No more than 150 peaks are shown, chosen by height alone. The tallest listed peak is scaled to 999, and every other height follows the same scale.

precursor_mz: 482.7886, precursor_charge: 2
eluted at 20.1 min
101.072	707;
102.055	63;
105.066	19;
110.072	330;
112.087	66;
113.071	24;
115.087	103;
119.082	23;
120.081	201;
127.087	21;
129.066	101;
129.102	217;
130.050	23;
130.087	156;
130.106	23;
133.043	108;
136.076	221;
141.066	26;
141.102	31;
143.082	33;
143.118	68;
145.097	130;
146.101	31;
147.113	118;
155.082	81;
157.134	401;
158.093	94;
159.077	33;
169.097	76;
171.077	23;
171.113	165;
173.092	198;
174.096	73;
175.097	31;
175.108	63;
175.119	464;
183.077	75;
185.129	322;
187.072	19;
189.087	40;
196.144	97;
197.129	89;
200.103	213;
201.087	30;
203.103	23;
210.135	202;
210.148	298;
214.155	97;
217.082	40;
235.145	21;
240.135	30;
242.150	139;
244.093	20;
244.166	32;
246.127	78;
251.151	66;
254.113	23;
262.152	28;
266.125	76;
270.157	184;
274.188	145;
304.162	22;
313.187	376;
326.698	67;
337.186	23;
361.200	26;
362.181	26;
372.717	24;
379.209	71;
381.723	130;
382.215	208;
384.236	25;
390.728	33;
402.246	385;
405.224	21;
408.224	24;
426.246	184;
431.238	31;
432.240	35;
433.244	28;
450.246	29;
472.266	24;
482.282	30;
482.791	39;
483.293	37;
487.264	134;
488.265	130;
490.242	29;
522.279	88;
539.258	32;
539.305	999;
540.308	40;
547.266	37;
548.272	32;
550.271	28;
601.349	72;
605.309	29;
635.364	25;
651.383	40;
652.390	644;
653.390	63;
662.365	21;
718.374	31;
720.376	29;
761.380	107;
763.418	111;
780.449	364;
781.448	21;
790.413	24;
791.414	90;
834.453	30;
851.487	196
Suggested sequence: LAQIHQVR
Confidence: confident, 99%
Formula: C42H73N15O11
Theoretical neutral mass: 963.5614 Da
Precursor mass error: +1.3 ppm
Intensity explained: 60%
Cleavages seen: 7 of 7
Order not shown by the fragments: none
Fragment assignments:
101.072  imm Q
110.072  imm H
112.087  imm R-17
157.134  a2
158.093  y1-17
175.119  y1
185.129  b2
200.103  AQ internal
214.155  QI-28 internal
242.150  QI internal
251.151  IH internal
266.125  HQ internal
270.157  y4^2+
274.188  y2
313.187  b3
326.698  y5^2+
379.209  QIH internal
382.215  y6-17^2+
384.236  y3-18
390.728  y6^2+
402.246  y3
426.246  y7^2+
450.246  AQIH internal
482.791  prec^2+
483.293  prec^2+ M+1
522.279  y4-17
539.305  y4
540.308  y4 M+1
635.364  y5-17
652.390  y5
653.390  y5 M+1
763.418  y6-17
780.449  y6
781.448  y6 M+1
834.453  y7-17
851.487  y7

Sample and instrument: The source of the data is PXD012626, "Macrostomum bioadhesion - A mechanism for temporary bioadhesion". Sample from Macrostomum lignano. Experimental condition: strain: DV1; material: tail tissue; extract: deglycosylated. Digestion: trypsin. MS/MS on Q Exactive, fragmentation by HCD.